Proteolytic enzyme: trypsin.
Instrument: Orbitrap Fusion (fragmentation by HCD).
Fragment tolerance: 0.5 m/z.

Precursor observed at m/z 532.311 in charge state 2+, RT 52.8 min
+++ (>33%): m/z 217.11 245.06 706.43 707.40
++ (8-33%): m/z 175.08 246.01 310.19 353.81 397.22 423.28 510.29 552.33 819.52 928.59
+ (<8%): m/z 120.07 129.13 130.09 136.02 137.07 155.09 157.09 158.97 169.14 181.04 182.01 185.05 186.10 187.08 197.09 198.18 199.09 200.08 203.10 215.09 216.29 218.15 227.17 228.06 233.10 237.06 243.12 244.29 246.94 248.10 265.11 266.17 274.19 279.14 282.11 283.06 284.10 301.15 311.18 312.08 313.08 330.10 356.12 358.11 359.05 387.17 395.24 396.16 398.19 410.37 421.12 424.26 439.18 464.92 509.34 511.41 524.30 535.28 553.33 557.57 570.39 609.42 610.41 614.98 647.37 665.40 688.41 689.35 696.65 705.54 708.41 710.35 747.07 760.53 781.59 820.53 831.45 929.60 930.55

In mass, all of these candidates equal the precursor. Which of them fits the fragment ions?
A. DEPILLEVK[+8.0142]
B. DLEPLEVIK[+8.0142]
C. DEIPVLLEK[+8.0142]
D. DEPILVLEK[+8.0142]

Final answer: C, DEIPVLLEK[+8.0142]. Series b and y, matched ions: 5 for A, 5 for B, 11 for C and 7 for D.

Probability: 0.99
Marked peaks: 706.43 = y6, 245.06 = b2, 707.40 = y6 iso1, 217.11 = a2, 353.81 = y6²⁺, 510.29 = y4, 819.52 = y7, 397.22 = y3, 358.11 = b3, 820.53 = y7 iso1, 284.10 = y2, 609.42 = y5, 410.37 = y7²⁺, 155.09 = y1, 330.10 = a3, 266.17 = y2-H2O, 688.41 = y6-H2O, 610.41 = y5 iso1, 359.05 = b3 iso1, 398.19 = y3 iso1, 689.35 = y6-H2O iso1